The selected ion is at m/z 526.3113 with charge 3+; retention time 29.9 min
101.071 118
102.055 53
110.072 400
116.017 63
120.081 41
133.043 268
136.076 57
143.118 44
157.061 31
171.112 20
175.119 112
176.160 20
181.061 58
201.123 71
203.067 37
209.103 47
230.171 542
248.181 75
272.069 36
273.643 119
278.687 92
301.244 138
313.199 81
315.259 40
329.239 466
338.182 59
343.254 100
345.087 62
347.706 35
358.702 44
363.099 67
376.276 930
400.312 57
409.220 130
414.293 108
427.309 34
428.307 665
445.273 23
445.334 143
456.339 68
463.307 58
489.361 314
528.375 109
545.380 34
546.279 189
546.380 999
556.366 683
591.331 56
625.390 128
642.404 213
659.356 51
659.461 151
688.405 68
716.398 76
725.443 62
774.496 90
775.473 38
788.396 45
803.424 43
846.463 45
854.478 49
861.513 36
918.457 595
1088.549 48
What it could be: {"[TMT6plex]-VVQC[Carbamidomethyl]SDLGLK[TMT6plex]": "99%"}
Modified residues: a TMT 6/10/11-plex tag on the N-terminus, carbamidomethylation on C4 and a TMT 6/10/11-plex tag on K10 | Formula: C63[13C]8H123N15[15N]2O20S | Calculated mass: 1575.9060 Da | Mass error: +3.8 ppm | Source protein: Biglycan (BGN, P21810) | Position in protein: 73-82 | Organism: Homo sapiens | Order taken from the database: none
Annotated peaks:
* 376.276 = y1
* 489.361 = y2
* 546.380 = y3
* 659.461 = y4
* 774.496 = y5
* 329.239 = b1
* 428.307 = b2
* 556.366 = b3
* 716.398 = b4
* 803.424 = b5
* 918.457 = b6
* 301.244 = a1
* 400.312 = a2
* 528.375 = a3
* 688.405 = a4
* 143.118 = int LG-CO
* 171.112 = int LG
* 203.067 = int SD
* 345.087 = int C[Carbamidomethyl]SD-H2O
* 363.099 = int C[Carbamidomethyl]SD
* 101.071 = Imm-Q
* 133.043 = Imm-C(cam)
* 230.171 = tag ion

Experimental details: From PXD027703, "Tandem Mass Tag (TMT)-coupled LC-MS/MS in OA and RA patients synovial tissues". The origin of the sample is Homo sapiens. Experimental condition: run type: fraction series; material: synovial tissue; mixed groups: rheumatoid arthritis pools and osteoarthritis pools; extract: high pH reversed-phase peptide fraction. Peptides were generated by digestion with trypsin. Instrument used: Q Exactive. Fragmentation used: HCD.